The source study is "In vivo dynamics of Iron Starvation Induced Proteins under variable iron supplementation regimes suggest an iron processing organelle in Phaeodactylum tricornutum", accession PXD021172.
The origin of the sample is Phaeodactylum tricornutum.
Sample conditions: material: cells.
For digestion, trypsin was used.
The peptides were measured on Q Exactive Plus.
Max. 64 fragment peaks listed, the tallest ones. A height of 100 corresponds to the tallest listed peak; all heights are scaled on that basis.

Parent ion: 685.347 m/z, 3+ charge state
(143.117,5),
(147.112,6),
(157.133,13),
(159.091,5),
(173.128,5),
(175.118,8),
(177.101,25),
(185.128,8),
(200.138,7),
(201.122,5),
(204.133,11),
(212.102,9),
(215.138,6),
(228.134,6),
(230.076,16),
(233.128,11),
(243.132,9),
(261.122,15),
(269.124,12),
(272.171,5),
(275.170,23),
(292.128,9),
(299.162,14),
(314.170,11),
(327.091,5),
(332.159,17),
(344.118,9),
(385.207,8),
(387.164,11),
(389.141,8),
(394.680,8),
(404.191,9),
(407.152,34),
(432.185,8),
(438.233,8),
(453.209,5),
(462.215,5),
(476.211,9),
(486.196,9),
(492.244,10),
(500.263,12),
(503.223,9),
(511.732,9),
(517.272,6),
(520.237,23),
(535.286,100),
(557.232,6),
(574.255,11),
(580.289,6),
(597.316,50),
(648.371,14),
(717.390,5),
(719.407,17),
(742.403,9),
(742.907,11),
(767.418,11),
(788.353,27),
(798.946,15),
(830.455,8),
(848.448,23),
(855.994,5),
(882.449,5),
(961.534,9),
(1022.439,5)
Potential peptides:
* [Carbamidomethyl]-FSDIPNGYAAIEAIPYAGK	70%
Measured neutral mass: 2053.019 Da
Labelled peaks: {"y(5)": 535.286, "b(3)": 407.152, "b(7)": 788.353, "a(1)": 177.101, "y(3)": 275.170, "b(4)": 520.237, "y(8)": 848.448, "y(7)": 719.407, "internal PYA": 332.159, "internal PY": 261.122, "y(6)": 648.371, "internal AI-CO": 157.133, "internal PNG": 269.124, "internal PY-CO": 233.128, "y(2)": 204.133, "internal AIE": 314.170, "a(4)": 492.244, "internal PNGYA": 503.223, "b(2)": 292.128, "internal PN": 212.102, "internal IE": 243.132, "y(9)": 961.534, "internal PNGY": 432.185, "internal AAIE": 385.207, "internal AI": 185.128, "y(4)": 438.233, "b(3)-H2O": 389.141, "internal IE-CO": 215.138, "y(1)": 147.112}